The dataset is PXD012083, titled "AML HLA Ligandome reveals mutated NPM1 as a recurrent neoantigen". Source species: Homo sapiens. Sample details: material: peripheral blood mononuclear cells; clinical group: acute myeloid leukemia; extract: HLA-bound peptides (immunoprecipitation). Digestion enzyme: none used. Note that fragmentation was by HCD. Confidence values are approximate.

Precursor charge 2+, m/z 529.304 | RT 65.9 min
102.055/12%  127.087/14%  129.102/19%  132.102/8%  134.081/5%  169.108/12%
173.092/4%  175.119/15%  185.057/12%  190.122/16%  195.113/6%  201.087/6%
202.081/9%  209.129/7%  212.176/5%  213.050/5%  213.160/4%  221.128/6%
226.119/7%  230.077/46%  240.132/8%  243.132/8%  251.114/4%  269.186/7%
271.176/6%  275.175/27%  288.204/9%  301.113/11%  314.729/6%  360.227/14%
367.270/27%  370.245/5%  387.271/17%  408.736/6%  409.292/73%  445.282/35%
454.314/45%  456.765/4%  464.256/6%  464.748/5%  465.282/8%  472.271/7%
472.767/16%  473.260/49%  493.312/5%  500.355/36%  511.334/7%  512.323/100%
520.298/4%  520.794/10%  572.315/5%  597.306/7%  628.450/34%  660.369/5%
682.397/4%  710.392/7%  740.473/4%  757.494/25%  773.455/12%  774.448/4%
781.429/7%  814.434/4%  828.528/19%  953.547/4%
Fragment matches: {"175.119": "y1", "288.204": "y2", "387.271": "y3", "500.355": "y4", "628.450": "y5", "314.729": "y5++", "757.494": "y6", "828.528": "y7", "230.077": "b2", "301.113": "b3", "271.176": "y2-NH3", "370.245": "y3-NH3", "740.473": "y6-NH3", "213.050": "b2-NH3", "202.081": "a2", "520.298": "precursor-H2O++", "520.794": "precursor-NH3++", "102.055": "imm(E)"}
Possible sequences:
- DNAEKLVLR: secure
Monoisotopic mass: 1056.5928 Da; Explained intensity: 30%; Bond coverage: 7 of 8; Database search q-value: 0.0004; Taxon: Homo sapiens